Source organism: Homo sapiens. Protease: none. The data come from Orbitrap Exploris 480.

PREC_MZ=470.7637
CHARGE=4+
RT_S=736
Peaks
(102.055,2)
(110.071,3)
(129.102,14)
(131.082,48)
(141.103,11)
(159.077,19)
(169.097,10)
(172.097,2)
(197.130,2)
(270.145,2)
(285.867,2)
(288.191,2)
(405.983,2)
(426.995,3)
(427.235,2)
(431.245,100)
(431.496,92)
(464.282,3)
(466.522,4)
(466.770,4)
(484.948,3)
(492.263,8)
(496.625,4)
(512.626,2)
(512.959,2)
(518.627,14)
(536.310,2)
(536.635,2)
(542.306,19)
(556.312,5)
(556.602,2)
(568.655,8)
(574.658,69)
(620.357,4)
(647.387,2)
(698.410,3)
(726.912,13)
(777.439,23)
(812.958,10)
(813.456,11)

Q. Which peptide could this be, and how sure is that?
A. SAPATGGVKKPHRYRPGT (prob. 99%)

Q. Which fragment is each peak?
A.
ion	m/z
y1-H2O	102.06
immonium H	110.07
a2	131.08
int AP-CO	141.10
b2	159.08
int AP	169.10
int PAT	270.15
y16^4	431.25
y16^4+i	431.50
y13^3	484.95
y8^2	492.26
y14^3	518.63
b15^3	536.31
y15^3	542.31
y9^2	556.31
b16^3	568.66
y16^3	574.66
y10^2	620.36
y12^2	698.41
y13^2	726.91
y14^2	777.44
y15^2	812.96
y15^2+i	813.46